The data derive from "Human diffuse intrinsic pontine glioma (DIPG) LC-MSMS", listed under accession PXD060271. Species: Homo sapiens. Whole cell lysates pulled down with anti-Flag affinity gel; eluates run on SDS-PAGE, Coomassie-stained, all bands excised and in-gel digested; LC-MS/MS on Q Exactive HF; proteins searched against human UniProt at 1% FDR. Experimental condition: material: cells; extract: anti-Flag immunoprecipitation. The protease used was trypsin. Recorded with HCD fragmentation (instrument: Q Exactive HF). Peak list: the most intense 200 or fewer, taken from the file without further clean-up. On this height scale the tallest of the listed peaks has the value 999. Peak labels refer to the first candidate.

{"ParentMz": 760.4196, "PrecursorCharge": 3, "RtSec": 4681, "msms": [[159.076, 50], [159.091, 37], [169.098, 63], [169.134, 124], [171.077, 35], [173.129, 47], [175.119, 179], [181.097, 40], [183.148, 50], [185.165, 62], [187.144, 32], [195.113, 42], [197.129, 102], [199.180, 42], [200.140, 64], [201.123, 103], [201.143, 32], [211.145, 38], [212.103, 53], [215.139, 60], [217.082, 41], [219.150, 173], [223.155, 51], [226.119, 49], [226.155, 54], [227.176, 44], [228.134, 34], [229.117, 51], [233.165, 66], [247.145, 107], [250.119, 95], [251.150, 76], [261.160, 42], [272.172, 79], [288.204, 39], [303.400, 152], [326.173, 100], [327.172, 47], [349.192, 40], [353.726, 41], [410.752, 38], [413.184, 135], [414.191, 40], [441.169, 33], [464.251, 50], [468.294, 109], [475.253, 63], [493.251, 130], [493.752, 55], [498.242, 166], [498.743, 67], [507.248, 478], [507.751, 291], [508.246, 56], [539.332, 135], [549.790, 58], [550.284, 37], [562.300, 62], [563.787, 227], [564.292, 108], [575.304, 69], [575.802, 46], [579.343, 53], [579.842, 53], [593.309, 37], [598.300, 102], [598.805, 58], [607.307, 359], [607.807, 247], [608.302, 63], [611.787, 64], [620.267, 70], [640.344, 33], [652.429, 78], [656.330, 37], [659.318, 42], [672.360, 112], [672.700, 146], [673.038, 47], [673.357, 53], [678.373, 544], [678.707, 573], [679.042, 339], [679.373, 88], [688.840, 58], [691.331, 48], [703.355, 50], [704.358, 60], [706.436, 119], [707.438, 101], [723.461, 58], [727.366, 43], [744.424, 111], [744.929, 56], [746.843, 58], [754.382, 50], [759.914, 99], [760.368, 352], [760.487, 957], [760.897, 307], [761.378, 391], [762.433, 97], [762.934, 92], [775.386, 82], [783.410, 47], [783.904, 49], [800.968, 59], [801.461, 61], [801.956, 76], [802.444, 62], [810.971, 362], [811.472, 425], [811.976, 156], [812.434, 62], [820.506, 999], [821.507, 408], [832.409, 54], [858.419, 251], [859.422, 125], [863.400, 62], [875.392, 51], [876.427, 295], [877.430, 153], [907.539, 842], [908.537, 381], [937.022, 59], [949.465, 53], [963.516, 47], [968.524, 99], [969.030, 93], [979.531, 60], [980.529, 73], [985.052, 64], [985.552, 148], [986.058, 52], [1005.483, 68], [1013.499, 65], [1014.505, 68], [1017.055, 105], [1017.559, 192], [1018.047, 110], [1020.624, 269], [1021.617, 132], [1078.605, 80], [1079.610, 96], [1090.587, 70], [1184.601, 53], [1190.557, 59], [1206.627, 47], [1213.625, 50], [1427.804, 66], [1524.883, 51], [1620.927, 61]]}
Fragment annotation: 175.12: y1+ | 272.17: y2+ | 468.29: y4+ | 539.33: y5+ | 820.51: y8+ | 907.54: y9+ | 1020.62: y10+ | 579.34: y11++ | 762.43: y15++ | 1620.93: y16+ | 810.97: y16++ | 968.52: y19++ | 1017.06: y20++ | 678.37: y20+++ | 1090.59: y21++ | 247.15: b2+ | 659.32: b6+ | 801.96: y16-H2O++ | 985.05: y20-CH4SO++ | 219.15: a2+ | 413.18: internal-PPAM(+15.99) | 464.25: internal-PPPAT | 414.19: internal-PPAM(+15.99) iso1 | 579.84: y11++ iso1 | 678.71: y20+++ iso1 | 679.04: y20+++ iso2 | 679.37: y20+++ iso3 | 762.93: y15++ iso1 | 811.47: y16++ iso1 | 811.98: y16++ iso2 | 821.51: y8+ iso1 | 908.54: y9+ iso1 | 969.03: y19++ iso1 | 985.55: y20-CH4SO++ iso1 | 986.06: y20-CH4SO++ iso2 | 1017.56: y20++ iso1
Sequence: VFPPAM(+15.99)PPPATHLSPALAPVPR
Conf.: 99%
Modifications: oxidation on M6 | Formula: C107H167N27O26S | Theoretical neutral mass: 2278.2296 Da | Explained intensity: 41% | Cleavages seen: 13 of 21 | Taxon: Homo sapiens | Residues the ladder does not order: P4-M6, P8-T11, P15-L17, P19-V20